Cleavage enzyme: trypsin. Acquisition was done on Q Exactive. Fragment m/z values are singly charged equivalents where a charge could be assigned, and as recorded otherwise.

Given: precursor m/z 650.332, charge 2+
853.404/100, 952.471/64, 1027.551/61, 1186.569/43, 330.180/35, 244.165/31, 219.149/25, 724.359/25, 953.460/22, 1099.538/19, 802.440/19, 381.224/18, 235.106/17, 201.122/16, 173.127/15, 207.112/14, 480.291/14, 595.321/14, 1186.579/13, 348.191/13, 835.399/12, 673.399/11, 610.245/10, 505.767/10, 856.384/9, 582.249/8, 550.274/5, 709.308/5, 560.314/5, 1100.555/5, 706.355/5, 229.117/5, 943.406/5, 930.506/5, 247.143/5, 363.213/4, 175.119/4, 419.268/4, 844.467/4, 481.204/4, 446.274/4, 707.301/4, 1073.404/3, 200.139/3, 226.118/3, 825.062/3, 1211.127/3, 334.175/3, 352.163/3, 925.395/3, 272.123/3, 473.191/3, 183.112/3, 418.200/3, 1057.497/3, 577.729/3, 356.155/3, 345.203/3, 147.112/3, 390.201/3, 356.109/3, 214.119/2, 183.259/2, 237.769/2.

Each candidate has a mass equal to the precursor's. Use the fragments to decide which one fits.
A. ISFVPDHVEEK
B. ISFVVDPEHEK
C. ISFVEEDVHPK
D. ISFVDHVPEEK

C, sequence ISFVEEDVHPK. Ion types: b and y; matched: 8 for A, 8 for B, 13 for C and 8 for D.

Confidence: 0.99
Interpreted peaks: 147.112 (y(1)); 173.127 (a(2)); 183.112 (b(2)-H2O); 201.122 (b(2)); 207.112 (int SF-CO); 219.149 (int FV-CO); 229.117 (int VE); 235.106 (int SF); 244.165 (y(2)); 247.143 (int FV); 330.180 (b(3)-H2O); 334.175 (int SFV); 348.191 (b(3)); 352.163 (int DVH); 363.213 (y(3)-H2O); 381.224 (y(3)); 418.200 (y(7)-H2O 2+); 480.291 (y(4)); 481.204 (int EDVH); 550.274 (y(9) 2+); 595.321 (y(5)); 706.355 (y(6)-H2O); 724.359 (y(6)); 835.399 (y(7)-H2O); 853.404 (y(7)); 952.471 (y(8)); 1099.538 (y(9)); 1186.569 (y(10))